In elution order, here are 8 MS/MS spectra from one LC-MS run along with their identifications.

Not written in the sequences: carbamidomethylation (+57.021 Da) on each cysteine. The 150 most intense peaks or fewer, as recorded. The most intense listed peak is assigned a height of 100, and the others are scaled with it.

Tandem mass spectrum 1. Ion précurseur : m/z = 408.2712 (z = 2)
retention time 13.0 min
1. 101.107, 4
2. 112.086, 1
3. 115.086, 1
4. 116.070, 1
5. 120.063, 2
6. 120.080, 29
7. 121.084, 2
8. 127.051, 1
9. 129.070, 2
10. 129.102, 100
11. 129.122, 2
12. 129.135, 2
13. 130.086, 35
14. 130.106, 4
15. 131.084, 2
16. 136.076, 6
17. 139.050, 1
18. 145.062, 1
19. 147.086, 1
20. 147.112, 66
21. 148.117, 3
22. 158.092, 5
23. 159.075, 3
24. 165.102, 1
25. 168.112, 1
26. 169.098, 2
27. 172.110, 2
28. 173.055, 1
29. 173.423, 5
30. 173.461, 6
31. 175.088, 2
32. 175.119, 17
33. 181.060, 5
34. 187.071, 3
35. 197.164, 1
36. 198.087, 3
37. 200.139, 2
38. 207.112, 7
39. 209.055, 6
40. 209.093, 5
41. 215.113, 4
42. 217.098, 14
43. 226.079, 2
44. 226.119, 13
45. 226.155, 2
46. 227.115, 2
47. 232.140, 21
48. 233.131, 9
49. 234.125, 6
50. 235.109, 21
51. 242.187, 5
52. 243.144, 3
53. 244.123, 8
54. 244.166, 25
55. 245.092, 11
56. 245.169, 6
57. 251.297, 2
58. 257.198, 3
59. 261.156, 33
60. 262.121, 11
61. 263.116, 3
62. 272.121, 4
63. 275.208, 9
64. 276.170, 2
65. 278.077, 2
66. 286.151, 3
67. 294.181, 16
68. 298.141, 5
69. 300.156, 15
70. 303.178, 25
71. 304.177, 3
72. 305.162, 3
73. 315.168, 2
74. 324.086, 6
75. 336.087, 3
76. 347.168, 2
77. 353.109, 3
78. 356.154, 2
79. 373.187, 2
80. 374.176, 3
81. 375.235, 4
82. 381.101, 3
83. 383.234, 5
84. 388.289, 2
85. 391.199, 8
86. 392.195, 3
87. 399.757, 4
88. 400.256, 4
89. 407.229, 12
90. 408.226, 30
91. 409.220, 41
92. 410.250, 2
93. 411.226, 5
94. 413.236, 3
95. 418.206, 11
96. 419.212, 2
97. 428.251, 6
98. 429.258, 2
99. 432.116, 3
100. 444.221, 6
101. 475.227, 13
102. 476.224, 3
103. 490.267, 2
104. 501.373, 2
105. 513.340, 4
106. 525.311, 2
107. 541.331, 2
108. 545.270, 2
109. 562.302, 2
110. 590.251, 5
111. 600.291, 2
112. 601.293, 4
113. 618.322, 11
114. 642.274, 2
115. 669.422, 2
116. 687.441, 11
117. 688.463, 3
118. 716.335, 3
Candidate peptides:
* KGEIIKK (confidence 95%)
Mods: none
Bond coverage: 5 of 6
Species: Fusobacterium nucleatum
Explained peaks: 129.102 y1-18 | 147.112 y1 | 130.086 y1-17 | 300.156 internal GEI | 687.441 y6 | 275.208 y2 | 428.251 b4 | 411.226 b4-17 | 298.141 b3-17 | 513.340 a5 | 400.256 a4 | 101.107 a1 | 399.757 precursor-17^2 | 413.236 internal GEII | 257.198 y2-18 | 148.117 y1 13C | 388.289 y3 | 501.373 y4 | 669.422 b6 | 541.331 b5 | 429.258 b4 13C | 315.168 b3 | 169.098 b2-17 | 168.112 b2-18

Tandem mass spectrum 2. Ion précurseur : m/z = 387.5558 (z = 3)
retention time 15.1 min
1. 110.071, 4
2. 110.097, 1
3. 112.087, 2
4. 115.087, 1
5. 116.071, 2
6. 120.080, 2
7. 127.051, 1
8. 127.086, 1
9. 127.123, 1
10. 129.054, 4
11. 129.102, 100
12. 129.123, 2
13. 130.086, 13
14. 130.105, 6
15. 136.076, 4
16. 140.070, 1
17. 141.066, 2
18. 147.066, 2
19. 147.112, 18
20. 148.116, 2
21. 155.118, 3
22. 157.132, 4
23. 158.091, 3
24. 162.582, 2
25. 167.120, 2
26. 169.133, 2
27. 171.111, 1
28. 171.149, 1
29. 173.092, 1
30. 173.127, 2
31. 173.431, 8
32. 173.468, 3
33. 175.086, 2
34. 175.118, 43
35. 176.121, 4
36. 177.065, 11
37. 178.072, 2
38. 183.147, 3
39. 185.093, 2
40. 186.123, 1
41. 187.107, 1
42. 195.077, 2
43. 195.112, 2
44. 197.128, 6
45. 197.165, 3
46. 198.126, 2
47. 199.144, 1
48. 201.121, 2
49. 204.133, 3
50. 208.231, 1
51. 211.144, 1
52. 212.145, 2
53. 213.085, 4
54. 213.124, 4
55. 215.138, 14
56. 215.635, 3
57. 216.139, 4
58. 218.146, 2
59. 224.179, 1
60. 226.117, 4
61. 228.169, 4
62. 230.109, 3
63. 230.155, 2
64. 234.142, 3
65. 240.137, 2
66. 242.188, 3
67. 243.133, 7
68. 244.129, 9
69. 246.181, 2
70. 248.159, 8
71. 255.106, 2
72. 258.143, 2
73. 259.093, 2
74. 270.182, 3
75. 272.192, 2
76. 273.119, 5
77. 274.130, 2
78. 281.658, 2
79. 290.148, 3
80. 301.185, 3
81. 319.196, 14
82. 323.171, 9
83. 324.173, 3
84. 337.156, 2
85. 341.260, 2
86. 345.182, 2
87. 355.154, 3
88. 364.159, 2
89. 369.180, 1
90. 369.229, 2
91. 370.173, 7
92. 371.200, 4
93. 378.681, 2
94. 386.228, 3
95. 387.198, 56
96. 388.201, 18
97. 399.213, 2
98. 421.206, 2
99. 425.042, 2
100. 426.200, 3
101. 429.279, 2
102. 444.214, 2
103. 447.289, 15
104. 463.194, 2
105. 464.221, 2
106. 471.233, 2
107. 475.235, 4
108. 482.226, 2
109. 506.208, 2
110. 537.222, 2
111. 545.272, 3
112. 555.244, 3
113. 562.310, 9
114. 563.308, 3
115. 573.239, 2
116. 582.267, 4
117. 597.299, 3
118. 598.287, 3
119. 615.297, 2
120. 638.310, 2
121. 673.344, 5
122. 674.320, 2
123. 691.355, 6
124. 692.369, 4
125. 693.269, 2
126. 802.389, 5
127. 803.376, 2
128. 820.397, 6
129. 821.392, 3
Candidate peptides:
* VKIEEDKATK (confidence 99%)
Mods: none
Bond coverage: 8 of 9
Species: Fusobacterium nucleatum
Explained peaks: 129.102 y1-18 | 147.112 y1 | 447.289 y4 | 319.196 y3 | 130.086 y1-17 | 562.310 y5 | 248.159 y2 | 130.105 y1-18 13C | 820.397 y7 | 691.355 y6 | 802.389 y7-18 | 673.344 y6-18 | 228.169 b2 | 563.308 y5 13C | 301.185 y3-18 | 215.635 y4-17^2 | 429.279 y4-18 | 674.320 y6-17 | 803.376 y7-17 | 281.658 y5^2 | 116.071 y2-17^2 | 148.116 y1 13C | 211.144 b2-17

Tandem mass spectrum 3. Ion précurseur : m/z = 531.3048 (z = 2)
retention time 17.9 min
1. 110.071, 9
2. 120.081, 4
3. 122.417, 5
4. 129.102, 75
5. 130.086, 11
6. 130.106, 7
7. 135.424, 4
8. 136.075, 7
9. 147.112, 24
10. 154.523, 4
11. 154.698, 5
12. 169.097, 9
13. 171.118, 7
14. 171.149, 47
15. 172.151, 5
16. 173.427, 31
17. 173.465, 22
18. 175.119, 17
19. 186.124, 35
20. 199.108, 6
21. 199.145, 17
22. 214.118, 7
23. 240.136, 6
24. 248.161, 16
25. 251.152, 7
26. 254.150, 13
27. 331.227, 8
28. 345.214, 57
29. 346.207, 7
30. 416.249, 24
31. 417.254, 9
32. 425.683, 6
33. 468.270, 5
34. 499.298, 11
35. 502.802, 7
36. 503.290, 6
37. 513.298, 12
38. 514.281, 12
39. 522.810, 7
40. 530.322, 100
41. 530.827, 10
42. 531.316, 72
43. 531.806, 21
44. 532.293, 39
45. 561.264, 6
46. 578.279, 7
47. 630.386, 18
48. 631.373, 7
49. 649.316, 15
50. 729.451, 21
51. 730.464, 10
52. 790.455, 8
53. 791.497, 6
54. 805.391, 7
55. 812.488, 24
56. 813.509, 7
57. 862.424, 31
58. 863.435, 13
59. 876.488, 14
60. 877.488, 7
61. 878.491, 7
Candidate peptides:
* GKM[Oxidation]VTIAPTK (confidence 99%)
Mods: oxidation on M3
Bond coverage: 7 of 9
Species: Fusobacterium nucleatum
Explained peaks: 129.102 y1-18 | 345.214 y3 | 186.124 b2 | 416.249 y4 | 812.488 y8-64 | 147.112 y1 | 729.451 y7 | 630.386 y6 | 248.161 y2 | 876.488 y8 | 130.086 y1-17 | 417.254 y4 13C | 169.097 b2-17 | 130.106 y1-18 13C | 877.488 y8 13C | 878.491 y8 13C2

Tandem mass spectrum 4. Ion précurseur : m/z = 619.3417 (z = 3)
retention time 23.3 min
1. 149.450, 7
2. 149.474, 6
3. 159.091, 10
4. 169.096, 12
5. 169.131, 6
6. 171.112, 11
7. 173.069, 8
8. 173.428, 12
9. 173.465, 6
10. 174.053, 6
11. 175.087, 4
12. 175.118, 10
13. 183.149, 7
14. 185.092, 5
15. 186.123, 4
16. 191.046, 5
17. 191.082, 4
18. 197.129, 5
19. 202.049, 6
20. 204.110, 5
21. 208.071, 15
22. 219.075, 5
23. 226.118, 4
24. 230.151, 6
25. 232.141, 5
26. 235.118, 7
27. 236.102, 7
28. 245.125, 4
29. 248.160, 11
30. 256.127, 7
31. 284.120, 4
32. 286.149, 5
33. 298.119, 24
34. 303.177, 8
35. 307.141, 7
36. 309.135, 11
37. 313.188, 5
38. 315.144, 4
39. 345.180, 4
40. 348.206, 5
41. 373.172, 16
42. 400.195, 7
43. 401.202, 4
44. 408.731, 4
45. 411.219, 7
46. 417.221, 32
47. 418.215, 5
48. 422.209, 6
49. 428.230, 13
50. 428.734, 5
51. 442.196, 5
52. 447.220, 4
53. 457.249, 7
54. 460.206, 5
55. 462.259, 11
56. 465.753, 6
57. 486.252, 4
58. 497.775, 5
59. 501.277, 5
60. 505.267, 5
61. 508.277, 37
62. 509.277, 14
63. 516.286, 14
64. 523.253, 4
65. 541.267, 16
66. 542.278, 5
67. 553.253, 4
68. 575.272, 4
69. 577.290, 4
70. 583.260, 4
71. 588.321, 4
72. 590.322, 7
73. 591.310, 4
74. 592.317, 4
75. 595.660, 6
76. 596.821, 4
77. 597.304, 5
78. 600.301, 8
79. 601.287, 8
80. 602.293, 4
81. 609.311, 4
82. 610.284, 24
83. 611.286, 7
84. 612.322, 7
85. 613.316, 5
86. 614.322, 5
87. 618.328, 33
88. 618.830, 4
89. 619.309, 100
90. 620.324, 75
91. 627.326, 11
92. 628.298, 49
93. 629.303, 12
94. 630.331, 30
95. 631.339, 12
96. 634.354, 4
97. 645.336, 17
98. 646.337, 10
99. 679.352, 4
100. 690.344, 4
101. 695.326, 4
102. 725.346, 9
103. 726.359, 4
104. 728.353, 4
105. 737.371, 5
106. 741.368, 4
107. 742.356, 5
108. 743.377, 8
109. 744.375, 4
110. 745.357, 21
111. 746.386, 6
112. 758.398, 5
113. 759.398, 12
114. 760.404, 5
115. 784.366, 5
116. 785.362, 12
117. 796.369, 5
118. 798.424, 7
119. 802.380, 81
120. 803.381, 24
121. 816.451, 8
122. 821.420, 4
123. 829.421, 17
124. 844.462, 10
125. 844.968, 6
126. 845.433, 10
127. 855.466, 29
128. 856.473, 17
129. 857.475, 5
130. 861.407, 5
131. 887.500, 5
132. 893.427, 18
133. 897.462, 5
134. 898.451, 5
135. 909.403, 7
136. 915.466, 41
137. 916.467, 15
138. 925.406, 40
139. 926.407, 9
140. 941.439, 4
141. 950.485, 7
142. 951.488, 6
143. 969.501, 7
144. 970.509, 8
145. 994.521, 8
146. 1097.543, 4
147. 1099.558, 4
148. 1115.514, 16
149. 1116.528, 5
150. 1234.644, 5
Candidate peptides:
* APSKDLFKNPIHPYTK (confidence 99%)
Mods: none
Bond coverage: 11 of 15
Species: Fusobacterium nucleatum
Explained peaks: 628.298 y5-17 | 508.277 y4 | 855.466 y7 | 645.336 y5 | 856.473 y7 13C | 509.277 y4 13C | 428.230 y7^2 | 759.398 b7 | 169.096 b2 | 629.303 y5-17 13C | 248.160 y2 | 627.326 y5-18 | 646.337 y5 13C | 844.462 y14^2 | 256.127 b3 | 411.219 y3 | 612.322 b6 | 969.501 y8 | 844.968 y14^2 13C | 595.660 y15^3 | 230.151 y2-18 | 501.277 b9^2 | 887.500 b8 | 313.188 internal PSK | 760.404 b7 13C | 857.475 y7 13C2 | 428.734 y7^2 13C

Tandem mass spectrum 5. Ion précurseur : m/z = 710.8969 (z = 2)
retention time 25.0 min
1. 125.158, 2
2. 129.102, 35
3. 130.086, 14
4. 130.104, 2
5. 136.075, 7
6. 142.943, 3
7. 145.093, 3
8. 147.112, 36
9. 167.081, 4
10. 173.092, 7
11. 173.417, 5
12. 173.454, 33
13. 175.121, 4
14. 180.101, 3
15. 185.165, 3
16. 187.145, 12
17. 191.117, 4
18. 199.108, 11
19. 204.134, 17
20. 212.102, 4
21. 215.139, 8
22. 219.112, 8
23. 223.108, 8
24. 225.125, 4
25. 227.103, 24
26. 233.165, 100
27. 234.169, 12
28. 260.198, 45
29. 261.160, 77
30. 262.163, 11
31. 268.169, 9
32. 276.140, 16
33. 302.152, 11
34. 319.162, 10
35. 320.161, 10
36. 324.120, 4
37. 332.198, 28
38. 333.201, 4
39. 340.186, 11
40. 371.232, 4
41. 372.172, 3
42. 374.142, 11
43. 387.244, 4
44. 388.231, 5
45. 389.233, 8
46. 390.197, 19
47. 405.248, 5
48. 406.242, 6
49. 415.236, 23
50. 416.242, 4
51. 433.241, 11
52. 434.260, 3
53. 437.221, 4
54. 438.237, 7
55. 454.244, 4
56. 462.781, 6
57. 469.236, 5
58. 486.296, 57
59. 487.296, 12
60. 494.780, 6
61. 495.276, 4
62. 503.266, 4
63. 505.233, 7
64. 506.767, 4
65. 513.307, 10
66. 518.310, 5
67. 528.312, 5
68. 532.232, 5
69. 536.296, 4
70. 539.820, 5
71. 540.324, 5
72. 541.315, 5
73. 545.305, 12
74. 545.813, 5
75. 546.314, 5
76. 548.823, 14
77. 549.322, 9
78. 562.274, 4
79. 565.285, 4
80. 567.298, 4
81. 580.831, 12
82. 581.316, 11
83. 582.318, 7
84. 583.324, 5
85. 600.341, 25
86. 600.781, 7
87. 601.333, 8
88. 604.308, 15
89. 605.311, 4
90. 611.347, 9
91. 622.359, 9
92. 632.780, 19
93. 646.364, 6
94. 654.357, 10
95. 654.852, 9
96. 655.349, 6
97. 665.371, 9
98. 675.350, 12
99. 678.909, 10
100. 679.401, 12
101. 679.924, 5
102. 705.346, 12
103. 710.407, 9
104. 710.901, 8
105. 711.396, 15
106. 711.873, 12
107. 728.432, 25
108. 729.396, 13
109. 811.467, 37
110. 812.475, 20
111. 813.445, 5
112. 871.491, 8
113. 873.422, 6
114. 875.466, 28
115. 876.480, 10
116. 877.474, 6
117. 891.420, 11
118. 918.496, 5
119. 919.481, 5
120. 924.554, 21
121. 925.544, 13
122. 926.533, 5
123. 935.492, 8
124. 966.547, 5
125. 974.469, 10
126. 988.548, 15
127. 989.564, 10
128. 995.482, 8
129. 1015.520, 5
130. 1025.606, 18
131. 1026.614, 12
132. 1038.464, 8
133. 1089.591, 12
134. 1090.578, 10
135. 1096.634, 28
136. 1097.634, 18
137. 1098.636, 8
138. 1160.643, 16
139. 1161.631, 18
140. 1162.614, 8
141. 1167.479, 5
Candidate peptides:
* LFATIM[Oxidation]KNPELK (confidence 99%)
Mods: oxidation on M6
Bond coverage: 11 of 11
Species: Fusobacterium nucleatum
Explained peaks: 233.165 a2 | 261.160 b2 | 486.296 y4 | 260.198 y2 | 811.467 y7-64 | 147.112 y1 | 129.102 y1-18 | 1096.634 y10-64 | 332.198 b3 | 875.466 y7 | 728.432 y6 | 600.341 y5 | 227.103 internal PE | 415.236 b4-18 | 924.554 y8-64 | 812.475 y7-64 13C | 1097.634 y10-64 13C | 1025.606 y9-64 | 1160.643 y10 | 276.140 internal M[Oxidation]K | 988.548 y8 | 130.086 y1-17 | 548.823 y10-64^2 | 234.169 a2 13C | 187.145 internal TI-28 | 1089.591 y9 | 1026.614 y9-64 13C | 675.350 b6-18 | 487.296 y4 13C | 580.831 y10^2 | 545.305 y9^2 | 302.152 internal FAT-18 | 262.163 b2 13C | 340.186 internal PEL | 433.241 b4 | 199.108 internal PE-28 | 654.357 y11^2 | 513.307 y9-64^2 | 320.161 internal FAT | 549.322 y10-64^2 13C | 622.359 y11-64^2 | 935.492 b8 | 710.901 precursor^2 | 219.112 internal FA | 1098.636 y10-64 13C2 | 389.233 y3 | 215.139 internal TI | 438.237 y7^2 | 173.092 internal AT | 494.780 y8^2 | 462.781 y8-64^2 | 406.242 y7-64^2 | 1015.520 b9-17 | 405.248 a4 | 918.496 b8-17 | 528.312 b5-18 | 333.201 b3 13C | 371.232 y3-18 | 212.102 internal NP | 416.242 b4-18 13C | 503.266 internal IM[Oxidation]KN | 536.296 y9-18^2 | 191.117 internal FA-28 | 130.104 y1-18 13C

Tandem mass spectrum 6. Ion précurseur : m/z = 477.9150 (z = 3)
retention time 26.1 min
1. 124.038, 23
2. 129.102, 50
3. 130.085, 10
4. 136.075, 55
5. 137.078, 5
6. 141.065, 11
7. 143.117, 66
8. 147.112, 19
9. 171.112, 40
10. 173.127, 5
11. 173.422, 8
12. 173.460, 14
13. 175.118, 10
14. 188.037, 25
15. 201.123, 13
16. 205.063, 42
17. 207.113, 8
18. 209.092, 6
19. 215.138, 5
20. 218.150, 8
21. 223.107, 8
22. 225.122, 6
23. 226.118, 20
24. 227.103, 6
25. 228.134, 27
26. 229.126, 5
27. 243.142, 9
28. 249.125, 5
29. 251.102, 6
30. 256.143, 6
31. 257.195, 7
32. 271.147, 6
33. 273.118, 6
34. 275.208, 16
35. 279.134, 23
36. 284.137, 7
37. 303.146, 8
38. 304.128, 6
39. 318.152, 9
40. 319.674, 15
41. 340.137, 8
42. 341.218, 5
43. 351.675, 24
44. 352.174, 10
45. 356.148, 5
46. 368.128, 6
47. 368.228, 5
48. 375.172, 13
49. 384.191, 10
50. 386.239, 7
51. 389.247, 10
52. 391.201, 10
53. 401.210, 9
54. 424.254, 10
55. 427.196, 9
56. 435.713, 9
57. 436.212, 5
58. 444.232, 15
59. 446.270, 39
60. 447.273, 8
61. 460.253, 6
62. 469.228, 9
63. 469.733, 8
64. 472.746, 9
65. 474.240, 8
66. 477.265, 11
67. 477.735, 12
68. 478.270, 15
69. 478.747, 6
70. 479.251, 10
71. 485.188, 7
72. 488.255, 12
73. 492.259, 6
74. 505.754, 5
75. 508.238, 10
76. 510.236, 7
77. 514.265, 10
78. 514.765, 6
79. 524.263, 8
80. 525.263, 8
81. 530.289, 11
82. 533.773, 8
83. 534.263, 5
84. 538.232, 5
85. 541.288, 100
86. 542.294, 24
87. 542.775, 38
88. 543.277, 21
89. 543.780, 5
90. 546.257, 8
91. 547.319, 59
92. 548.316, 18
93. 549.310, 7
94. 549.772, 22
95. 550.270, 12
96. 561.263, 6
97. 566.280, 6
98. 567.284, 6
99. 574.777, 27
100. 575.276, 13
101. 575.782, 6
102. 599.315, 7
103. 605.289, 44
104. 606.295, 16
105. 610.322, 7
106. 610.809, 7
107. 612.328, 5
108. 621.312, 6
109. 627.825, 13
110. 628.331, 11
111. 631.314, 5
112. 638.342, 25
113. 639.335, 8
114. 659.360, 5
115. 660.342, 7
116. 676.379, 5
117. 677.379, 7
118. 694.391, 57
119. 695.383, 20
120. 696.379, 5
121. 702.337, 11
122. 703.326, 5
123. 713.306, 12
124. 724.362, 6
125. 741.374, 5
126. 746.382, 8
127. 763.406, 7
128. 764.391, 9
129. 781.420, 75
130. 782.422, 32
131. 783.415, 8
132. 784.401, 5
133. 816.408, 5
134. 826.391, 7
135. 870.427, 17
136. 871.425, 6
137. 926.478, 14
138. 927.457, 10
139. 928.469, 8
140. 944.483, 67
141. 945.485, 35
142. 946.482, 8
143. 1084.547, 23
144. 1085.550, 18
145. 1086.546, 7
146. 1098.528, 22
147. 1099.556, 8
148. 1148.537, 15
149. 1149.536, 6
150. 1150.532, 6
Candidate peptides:
* LGIGM[Oxidation]YSFTGNKK (confidence 99%)
Mods: oxidation on M5
Bond coverage: 11 of 12
Species: Fusobacterium nucleatum
Explained peaks: 781.420 y7 | 944.483 y8 | 143.117 a2 | 547.319 y5 | 694.391 y6 | 136.075 immonium Y | 129.102 y1-18 | 171.112 b2 | 446.270 y4 | 542.775 y10-64^2 | 945.485 y8 13C | 782.422 y7 13C | 228.134 internal GIG | 574.777 y10^2 | 1084.547 y10-64 | 543.277 y10-64^2 13C | 147.112 y1 | 1085.550 y10-64 13C | 275.208 y2 | 1148.537 y10 | 926.478 y8-18 | 375.172 internal GIGM[Oxidation] | 575.276 y10^2 13C | 488.255 b5 | 530.289 y5-17 | 424.254 b5-64 | 927.457 y8-17 | 389.247 y3 | 130.085 y1-17 | 514.265 y9-64^2 | 472.746 y8^2 | 764.391 y7-17 | 546.257 y9^2 | 946.482 y8 13C2 | 447.273 y4 13C | 763.406 y7-18 | 257.195 y2-18 | 599.315 y11-64^2 | 1086.546 y10-64 13C2 | 273.118 internal TGN | 1149.536 y10 13C | 575.782 y10^2 13C2 | 1150.532 y10 13C2 | 368.128 internal GM[Oxidation]Y | 514.765 y9-64^2 13C | 543.780 y10-64^2 13C2 | 676.379 y6-18 | 631.314 y11^2 | 137.078 immonium Y 13C | 341.218 b4

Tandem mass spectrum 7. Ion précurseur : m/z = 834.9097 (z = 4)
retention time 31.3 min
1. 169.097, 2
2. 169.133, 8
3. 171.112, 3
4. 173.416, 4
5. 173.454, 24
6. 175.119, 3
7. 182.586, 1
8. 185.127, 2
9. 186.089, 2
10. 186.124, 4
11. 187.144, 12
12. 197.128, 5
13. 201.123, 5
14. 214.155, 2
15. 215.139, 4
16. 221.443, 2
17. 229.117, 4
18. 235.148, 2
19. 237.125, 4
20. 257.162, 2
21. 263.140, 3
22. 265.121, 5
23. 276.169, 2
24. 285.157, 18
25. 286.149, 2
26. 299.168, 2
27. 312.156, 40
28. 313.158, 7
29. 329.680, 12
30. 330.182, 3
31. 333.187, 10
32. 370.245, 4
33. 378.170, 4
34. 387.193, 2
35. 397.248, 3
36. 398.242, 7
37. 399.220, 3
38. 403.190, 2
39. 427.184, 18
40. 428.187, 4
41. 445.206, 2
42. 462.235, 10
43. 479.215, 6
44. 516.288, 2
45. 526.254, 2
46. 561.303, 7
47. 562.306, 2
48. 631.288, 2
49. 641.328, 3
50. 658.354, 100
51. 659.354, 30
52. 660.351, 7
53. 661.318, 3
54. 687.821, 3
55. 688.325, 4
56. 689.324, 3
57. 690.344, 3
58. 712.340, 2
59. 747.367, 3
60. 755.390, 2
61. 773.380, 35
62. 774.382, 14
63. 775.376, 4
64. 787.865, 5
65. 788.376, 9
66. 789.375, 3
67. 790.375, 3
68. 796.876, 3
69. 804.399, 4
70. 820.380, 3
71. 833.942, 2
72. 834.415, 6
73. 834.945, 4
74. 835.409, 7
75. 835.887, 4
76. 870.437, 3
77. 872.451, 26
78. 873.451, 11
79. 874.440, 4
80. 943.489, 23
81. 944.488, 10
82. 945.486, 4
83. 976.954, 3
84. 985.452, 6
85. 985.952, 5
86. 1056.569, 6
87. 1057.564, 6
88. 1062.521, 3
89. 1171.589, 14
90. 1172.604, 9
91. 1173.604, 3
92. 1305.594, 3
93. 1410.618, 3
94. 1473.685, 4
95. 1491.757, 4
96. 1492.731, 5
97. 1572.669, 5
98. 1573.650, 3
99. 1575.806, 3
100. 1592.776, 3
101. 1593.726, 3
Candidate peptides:
* VGQIYNEEEKDSVTYVDPVDIAVDPVEGTR (confidence 99%)
Mods: none
Bond coverage: 17 of 29
Species: Fusobacterium nucleatum
Explained peaks: 658.354 y6 | 312.156 internal VDP | 773.380 y7 | 659.354 y6 13C | 872.451 y8 | 943.489 y9 | 285.157 b3 | 427.184 internal DPVD | 774.382 y7 13C | 1171.589 y11 | 329.680 y6^2 | 873.451 y8 13C | 462.235 y4 | 333.187 y3 | 944.488 y9 13C | 788.376 b14-17^2 | 169.133 internal PV-28 | 398.242 b4 | 313.158 internal VDP 13C | 561.303 b5 | 1056.569 y10 | 479.215 internal TYVD | 1057.564 y10 13C | 985.452 b17^2 | 787.865 b14-18^2 | 265.121 internal TY | 201.123 internal VT | 197.128 internal PV | 985.952 b17^2 13C | 237.125 internal TY-28 | 804.399 b7 | 370.245 a4 | 688.325 b12-18^2 13C | 1473.685 b13-18 | 945.486 y9 13C2 | 428.187 internal DPVD 13C | 229.117 internal DI | 330.182 y6^2 13C | 1305.594 b11 | 263.140 internal YV | 641.328 y6-17 | 796.876 b14^2 | 175.119 y1 | 171.112 internal AV | 687.821 b12-18^2 | 976.954 b17-17^2 | 186.089 internal GQ | 276.169 y2 | 387.193 y7^2 | 562.306 b5 13C | 445.206 y4-17 | 257.162 a3 | 185.127 internal IA

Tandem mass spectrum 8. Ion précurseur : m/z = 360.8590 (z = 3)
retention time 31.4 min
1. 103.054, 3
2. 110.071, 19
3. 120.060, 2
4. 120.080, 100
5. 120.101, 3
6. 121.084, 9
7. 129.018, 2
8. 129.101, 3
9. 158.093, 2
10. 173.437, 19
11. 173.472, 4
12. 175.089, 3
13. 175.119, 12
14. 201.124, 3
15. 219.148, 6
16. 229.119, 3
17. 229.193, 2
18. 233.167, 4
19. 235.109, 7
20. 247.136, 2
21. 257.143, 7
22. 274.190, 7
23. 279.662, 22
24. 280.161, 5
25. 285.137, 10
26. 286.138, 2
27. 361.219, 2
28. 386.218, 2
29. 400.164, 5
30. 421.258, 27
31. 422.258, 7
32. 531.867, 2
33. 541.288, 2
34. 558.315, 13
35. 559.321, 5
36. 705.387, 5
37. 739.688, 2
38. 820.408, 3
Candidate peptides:
* FLDFHFVR (confidence 99%)
Mods: none
Bond coverage: 6 of 7
Species: Fusobacterium nucleatum
Explained peaks: 120.080 immonium F | 421.258 y3 | 279.662 y4^2 | 110.071 immonium H | 558.315 y4 | 175.119 y1 | 285.137 internal FH | 121.084 immonium F 13C | 422.258 y3 13C | 274.190 y2 | 280.161 y4^2 13C | 705.387 y5 | 400.164 internal DFH | 559.321 y4 13C | 233.167 a2 | 229.119 internal LD | 820.408 y6 | 201.124 internal LD-28 | 541.288 y4-17 | 286.138 internal FH 13C | 158.093 y1-17

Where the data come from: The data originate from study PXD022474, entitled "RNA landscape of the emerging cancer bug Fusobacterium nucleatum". The sample was taken from Fusobacterium nucleatum subsp. nucleatum ATCC 23726. Recorded for this sample: strain: ATCC 23726. Digestion enzyme: trypsin. The instrument in this experiment was Orbitrap Fusion; ions were fragmented by HCD.